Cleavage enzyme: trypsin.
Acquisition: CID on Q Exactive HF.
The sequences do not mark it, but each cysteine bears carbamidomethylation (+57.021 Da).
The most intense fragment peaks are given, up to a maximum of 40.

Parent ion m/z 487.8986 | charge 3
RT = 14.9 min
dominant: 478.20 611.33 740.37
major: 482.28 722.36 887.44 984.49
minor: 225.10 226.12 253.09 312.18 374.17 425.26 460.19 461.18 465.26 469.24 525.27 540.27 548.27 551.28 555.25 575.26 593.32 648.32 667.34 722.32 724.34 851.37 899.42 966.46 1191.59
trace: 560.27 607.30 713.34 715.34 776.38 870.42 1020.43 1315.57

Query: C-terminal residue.
It is arginine (R).

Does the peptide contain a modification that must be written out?
Nope.

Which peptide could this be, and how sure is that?
DHPQPFEEGLHR 99%

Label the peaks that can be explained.
y2 312.18
y3 425.26
y4 482.28
y5 611.33
y6 740.37
y7 887.44
y8 984.49
b2 253.09
b4 478.20
b5 575.26
b6 722.32
b7 851.37
y4-NH3 465.26
y5-H2O 593.32
y6-H2O 722.36
y7-NH3 870.42
y9-NH3^2 548.27
y10-H2O 1191.59
b4-H2O 460.19
b4-NH3 461.18
a2 225.10
int. PQ 226.12
int. PFE 374.17

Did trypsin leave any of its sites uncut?
No missed sites.

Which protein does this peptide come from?
Peroxisomal targeting signal 1 receptor (Pex5, O09012), residues 336 to 347.

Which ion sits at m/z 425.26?
m/z 425.26 is identified as y3, representing the last 3 residues (LHR), charge 1+.

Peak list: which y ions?
y2, y3, y4, y5, y6, y7 and y8.